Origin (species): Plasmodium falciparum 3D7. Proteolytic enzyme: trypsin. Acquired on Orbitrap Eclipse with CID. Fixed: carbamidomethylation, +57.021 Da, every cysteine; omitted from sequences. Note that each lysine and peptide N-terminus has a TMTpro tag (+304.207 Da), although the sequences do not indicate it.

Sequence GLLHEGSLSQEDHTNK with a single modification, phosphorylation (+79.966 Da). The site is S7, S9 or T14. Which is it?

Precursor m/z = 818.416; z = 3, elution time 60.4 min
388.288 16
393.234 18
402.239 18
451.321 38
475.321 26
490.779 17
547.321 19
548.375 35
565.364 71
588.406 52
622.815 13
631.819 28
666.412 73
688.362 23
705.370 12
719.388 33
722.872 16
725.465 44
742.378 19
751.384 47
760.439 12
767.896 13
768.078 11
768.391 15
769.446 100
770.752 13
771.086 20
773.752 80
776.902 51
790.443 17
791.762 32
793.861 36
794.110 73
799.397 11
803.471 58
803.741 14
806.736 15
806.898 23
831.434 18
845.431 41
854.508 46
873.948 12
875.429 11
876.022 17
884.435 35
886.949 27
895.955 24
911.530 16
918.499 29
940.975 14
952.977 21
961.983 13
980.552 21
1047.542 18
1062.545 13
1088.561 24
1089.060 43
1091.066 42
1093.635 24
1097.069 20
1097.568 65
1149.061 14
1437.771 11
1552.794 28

The modification sits at S7, so the peptide is GLLHEGS(ph)LSQEDHTNK. The evidence from y8++ at 631.819 and y9++ at 688.362 fits S7 and not S9. Judged by y3 at 666.412, y4 at 803.471 and y5 at 918.499, the fit is to S7 and not to T14.

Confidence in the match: confident, 99%
Matched peaks:
ion	m/z
y4-H2O++	393.234
y4++	402.239
y1	451.321
b2	475.321
b7-H3PO4++	490.779
b8-H3PO4++	547.321
y2	565.364
b3	588.406
y8-H2O++	622.815
y8++	631.819
y3	666.412
y9++	688.362
b11-H3PO4++	719.388
y10-H3PO4++	722.872
b4	725.465
y11-H3PO4++	751.384
b12-H3PO4++	776.902
y4	803.471
b13-H3PO4++	845.431
b5	854.508
y13-H3PO4++	884.435
b14-H3PO4++	895.955
b6	911.530
y5	918.499
y14-H3PO4++	940.975
b15-H3PO4++	952.977
b7-H3PO4	980.552
y6	1047.542
b8-H3PO4	1093.635
b11-H3PO4	1437.771
b12-H3PO4	1552.794